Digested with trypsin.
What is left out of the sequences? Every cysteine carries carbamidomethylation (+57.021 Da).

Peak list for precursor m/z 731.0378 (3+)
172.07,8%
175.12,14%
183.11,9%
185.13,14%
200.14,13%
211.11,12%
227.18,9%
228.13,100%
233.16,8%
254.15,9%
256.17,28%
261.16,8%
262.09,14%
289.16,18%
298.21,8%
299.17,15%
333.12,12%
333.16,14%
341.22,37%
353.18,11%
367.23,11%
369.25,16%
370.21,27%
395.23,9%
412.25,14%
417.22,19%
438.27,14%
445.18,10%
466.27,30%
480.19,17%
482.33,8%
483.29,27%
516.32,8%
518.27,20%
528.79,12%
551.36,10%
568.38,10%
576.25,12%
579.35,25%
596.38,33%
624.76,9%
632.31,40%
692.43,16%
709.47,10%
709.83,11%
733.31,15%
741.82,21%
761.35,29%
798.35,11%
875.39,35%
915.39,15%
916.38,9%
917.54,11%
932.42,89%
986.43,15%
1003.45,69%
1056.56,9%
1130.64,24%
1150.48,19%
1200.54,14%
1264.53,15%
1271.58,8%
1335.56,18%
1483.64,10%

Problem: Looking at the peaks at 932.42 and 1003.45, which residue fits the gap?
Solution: Delta = 71.03; match: alanine (A) (residue mass 71.04).

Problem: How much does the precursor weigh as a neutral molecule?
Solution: It is 2190.092 Da, since (m/z − 1.00728) × 3 gives that value.

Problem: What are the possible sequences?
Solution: LNLAALIFANM(+15.99)AGNENTQNR
Reliability: 99%

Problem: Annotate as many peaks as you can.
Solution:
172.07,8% int(GN)
175.12,14% y1
183.11,9% ?
185.13,14% int(LA)
200.14,13% a2
211.11,12% b2-NH3
227.18,9% int(LI)
228.13,100% b2
233.16,8% int(IF-CO)
254.15,9% ?
256.17,28% int(LAA)
261.16,8% int(IF)
262.09,14% int(NM(+15.99))
289.16,18% y2
298.21,8% int(ALI)
299.17,15% int(NLA)
333.12,12% ?
333.16,14% int(FAN)
341.22,37% b3
353.18,11% ?
367.23,11% ?
369.25,16% int(LAAL)
370.21,27% int(NLAA)
395.23,9% b4-NH3
412.25,14% b4
417.22,19% y3
438.27,14% ?
445.18,10% ?
466.27,30% b5-NH3
480.19,17% int(FANM(+15.99))
482.33,8% ?
483.29,27% b5
516.32,8% ?
518.27,20% y4
528.79,12% ?
551.36,10% ?
568.38,10% ?
576.25,12% ?
579.35,25% b6-NH3
596.38,33% b6
624.76,9% ?
632.31,40% y5
692.43,16% b7-NH3
709.47,10% b7
709.83,11% ?
733.31,15% y13-NH3(2+)
741.82,21% y13(2+)
761.35,29% y6
798.35,11% ?
875.39,35% y7
915.39,15% y8-NH3
916.38,9% ?
917.54,11% ?
932.42,89% y8
986.43,15% y9-NH3
1003.45,69% y9
1056.56,9% ?
1130.64,24% ?
1150.48,19% y10
1200.54,14% y11-CH4SO
1264.53,15% y11
1271.58,8% ?
1335.56,18% y12
1483.64,10% ?

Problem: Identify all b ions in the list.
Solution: b2, b3, b4, b5, b6 and b7.